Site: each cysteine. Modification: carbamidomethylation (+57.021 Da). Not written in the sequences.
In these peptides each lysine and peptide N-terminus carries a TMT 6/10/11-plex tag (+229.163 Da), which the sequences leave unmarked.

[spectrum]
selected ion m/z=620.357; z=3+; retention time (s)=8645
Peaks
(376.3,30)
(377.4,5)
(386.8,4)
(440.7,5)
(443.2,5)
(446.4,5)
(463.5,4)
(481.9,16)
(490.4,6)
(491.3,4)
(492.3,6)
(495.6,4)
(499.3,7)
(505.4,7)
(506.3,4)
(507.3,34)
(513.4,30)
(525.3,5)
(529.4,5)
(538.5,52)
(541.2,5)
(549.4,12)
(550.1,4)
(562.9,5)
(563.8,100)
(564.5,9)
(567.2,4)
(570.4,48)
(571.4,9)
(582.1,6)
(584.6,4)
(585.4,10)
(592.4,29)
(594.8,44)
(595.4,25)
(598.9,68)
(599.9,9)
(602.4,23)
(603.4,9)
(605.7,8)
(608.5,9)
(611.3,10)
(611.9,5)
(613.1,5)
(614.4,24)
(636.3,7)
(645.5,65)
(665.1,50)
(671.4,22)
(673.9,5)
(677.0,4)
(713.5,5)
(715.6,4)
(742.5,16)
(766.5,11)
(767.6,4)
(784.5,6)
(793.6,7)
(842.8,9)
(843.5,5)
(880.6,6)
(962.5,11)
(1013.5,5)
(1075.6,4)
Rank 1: LQSDFAALLTGPLQR (confidence 0.90)
Mods: only the fixed ones; Elemental formula: C81[13C]4H140N21[15N]O24; Share of listed intensity explained: 42%; Backbone bonds with an ion: 6 of 14; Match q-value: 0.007; Protein match: Centromere protein O (CENPO, Q9BU64); Position in protein: 197-211; Organism: Homo sapiens; Order taken from the database: L1-A7, P12-Q14
Labelled peaks:
513.4,y(4)
570.4,y(5)
671.4,y(6)
784.5,y(7)
962.5,b(7)
481.9,b(7)(2+)
1075.6,b(8)
538.5,b(8)(2+)
594.8,b(9)(2+)
645.5,b(10)(2+)
673.9,b(11)(2+)
842.8,b(14)(2+)
766.5,y(7)-H2O
665.1,b(11)-H2O(2+)
614.4,precursor-H2O(3+)
571.4,y(5) isotope
767.6,y(7)-H2O isotope

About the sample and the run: The biological material was derived from Homo sapiens. Protease: trypsin. The instrument was Orbitrap Fusion Lumos, and the fragmentation method was CID. MS2 resolution: low (0.5 m/z tolerance).